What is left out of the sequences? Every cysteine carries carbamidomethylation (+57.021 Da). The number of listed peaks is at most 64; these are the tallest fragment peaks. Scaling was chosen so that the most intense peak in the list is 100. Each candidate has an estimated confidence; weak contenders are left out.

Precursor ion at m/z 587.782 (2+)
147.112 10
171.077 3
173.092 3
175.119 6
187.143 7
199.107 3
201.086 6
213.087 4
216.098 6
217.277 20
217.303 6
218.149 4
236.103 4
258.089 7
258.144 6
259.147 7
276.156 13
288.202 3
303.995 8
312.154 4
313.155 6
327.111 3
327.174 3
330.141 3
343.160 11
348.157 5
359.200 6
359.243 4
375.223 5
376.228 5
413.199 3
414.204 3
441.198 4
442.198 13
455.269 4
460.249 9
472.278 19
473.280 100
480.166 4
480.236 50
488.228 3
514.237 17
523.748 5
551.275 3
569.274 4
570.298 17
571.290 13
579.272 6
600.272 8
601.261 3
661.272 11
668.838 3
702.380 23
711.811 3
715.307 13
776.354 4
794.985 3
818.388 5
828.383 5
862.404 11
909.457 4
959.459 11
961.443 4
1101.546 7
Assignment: AGSPCLETPSR [99%]
Chemical formula: C47H79N15O18S | Intensity explained: 29% | Bond coverage: 7 of 10 | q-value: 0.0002 | Species: Bos taurus | Residues the ladder does not order: A1-G2, L6-E7, P9-S10
Assignments:
  175.12 y1
  359.20 y3
  460.25 y4
  702.38 y6
  862.40 y7
  959.46 y8
  480.24 y8^2
  523.75 y9^2
  216.10 b3
  313.16 b4
  715.31 b7
  571.29 y5-H2O
  579.27 parent-NH3^2
  601.26 PCLET internal

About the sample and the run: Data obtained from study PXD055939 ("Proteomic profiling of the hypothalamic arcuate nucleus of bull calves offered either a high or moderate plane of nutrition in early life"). The sample was sourced from Bos taurus. Sample details: material: hypothalamic arcuate nucleus. Peptides were produced with trypsin as the protease. Spectra from Q Exactive HF, fragmentation method HCD.